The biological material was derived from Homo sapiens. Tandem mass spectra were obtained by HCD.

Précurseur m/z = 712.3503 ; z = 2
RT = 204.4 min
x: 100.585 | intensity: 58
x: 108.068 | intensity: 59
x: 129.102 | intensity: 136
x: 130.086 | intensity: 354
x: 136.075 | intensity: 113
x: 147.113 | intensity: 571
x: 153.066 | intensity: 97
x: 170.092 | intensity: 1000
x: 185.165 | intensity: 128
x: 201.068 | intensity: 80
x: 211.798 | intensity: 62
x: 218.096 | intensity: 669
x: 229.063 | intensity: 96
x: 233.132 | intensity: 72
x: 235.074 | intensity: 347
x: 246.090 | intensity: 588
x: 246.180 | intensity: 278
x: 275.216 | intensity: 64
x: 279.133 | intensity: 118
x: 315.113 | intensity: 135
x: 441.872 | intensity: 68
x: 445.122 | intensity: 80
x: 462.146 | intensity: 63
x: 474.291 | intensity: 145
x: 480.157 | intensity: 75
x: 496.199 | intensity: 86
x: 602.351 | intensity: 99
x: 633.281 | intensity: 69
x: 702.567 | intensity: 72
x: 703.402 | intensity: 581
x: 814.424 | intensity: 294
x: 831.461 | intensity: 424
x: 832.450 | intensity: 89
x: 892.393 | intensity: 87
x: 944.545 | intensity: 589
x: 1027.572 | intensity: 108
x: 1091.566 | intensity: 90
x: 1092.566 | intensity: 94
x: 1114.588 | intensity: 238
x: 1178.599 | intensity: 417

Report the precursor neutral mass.
A neutral mass of 1422.686 Da follows from (m/z − 1.00728) × 2.

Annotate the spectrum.
y1 +K = 147.113; y2 +V = 246.180; y4 +DL = 474.291; y5 +Q = 602.351; y6 +T = 703.402; y7 +Q = 831.461; y8 +L = 944.545; y9 +M[+15.9949] = 1091.566; y10 +S = 1178.599; b2 +NM = 246.090; b4 +SM[+15.9949] = 480.157; y1-H2O = 129.102; y1-NH3 = 130.086; y7-NH3 = 814.424; y9-CH4SO = 1027.572; b2-NH3 = 229.063; b3-H2O = 315.113; b4-H2O = 462.146; a2 = 218.096; internal SM[+15.9949] = 235.074; y9+i = 1092.566

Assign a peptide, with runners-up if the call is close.
NMSM[+15.9949]LQTQDLVK 99%

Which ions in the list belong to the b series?
b2 and b4.